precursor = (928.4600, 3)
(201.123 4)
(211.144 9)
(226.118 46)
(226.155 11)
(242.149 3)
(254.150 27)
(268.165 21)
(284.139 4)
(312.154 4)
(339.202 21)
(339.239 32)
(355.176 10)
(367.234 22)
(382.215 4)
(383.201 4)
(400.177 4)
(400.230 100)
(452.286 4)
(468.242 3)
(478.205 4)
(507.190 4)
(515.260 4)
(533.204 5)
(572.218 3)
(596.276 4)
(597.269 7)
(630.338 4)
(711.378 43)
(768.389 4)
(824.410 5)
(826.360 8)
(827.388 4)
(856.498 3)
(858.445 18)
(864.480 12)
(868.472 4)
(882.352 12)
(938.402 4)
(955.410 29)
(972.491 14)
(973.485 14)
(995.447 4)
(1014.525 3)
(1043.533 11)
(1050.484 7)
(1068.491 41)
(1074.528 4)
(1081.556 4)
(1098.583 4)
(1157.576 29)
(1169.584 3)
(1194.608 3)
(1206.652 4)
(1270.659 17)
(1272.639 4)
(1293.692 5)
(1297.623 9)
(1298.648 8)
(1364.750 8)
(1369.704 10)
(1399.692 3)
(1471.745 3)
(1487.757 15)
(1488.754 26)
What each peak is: [(400.230, "y3"), (711.378, "y6"), (1157.576, "y10"), (339.202, "internal-LPQ"), (858.445, "y7"), (1270.659, "y11"), (972.491, "y8"), (1043.533, "y9"), (515.260, "y4"), (452.286, "internal-LPQL"), (383.201, "y3-NH3"), (312.154, "internal-PVD"), (1081.556, "y19-H2O(2+)")]
ID: [Carbamyl]-M[Oxidation]YSYVTEELPQLINANFPVDPQR 90%
Formula: C124H187N31O40S | Theoretical neutral mass: 2782.3272 Da | Error: +11.1 ppm | Matched intensity: 36% | Backbone bonds with an ion: 8 of 22 | Protein: S-formylglutathione hydrolase (ESD, P10768) | Species: Homo sapiens | Observed mass: 2782.358 Da | Order taken from the database: M1-L12, P18-V19, P21-R23

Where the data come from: Sample origin: Homo sapiens. The sample: material: colon mucosa biopsy (sigmoid); clinical group: healthy control; method: nanoLC C18, Q Exactive Plus, positive DDA, label-free. Cleaved with trypsin. The data were collected using HCD fragmentation.